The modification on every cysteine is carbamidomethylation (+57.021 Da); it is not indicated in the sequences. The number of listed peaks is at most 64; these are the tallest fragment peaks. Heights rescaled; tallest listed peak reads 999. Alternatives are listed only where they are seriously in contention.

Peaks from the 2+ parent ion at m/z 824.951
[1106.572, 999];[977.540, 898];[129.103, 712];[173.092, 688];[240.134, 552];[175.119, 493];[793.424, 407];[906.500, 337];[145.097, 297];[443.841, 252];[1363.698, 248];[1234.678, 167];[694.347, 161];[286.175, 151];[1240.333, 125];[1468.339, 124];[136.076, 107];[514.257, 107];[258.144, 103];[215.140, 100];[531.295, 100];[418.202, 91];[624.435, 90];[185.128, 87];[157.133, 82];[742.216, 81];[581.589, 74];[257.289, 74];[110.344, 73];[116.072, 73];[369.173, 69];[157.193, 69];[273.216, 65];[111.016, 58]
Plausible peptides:
* TAIEKEAIVYLQDR, 99%
Elemental formula: C73H121N19O24; Theoretical neutral mass: 1647.8832 Da; Intensity explained: 75%; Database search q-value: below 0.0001; Protein match: HAMP domain-containing protein (FUT82_10270, A0AAE6IUF3); Measured neutral mass: 1647.887 Da
Fragment ions:
- 175.12: y1 +R
- 418.20: y3 +QD
- 531.30: y4 +L
- 694.35: y5 +Y
- 793.42: y6 +V
- 906.50: y7 +I
- 977.54: y8 +A
- 1106.57: y9 +E
- 1234.68: y10 +K
- 1363.70: y11 +E
- 173.09: b2 +TA
- 286.18: b3 +I
- 514.26: y4-NH3
- 145.10: a2
- 157.13: int AI-CO
- 185.13: int AI
- 240.13: int EK-H2O
- 258.14: int EK
- 136.08: imm(Y)

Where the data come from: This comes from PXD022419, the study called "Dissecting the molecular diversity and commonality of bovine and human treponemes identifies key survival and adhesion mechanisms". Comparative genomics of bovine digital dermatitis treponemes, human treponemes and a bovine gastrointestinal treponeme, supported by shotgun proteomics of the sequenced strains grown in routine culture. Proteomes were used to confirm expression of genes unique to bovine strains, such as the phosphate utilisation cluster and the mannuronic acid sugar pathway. Sample details: material: cell pellet. Digestion protease: trypsin. Spectra were acquired on Q Exactive.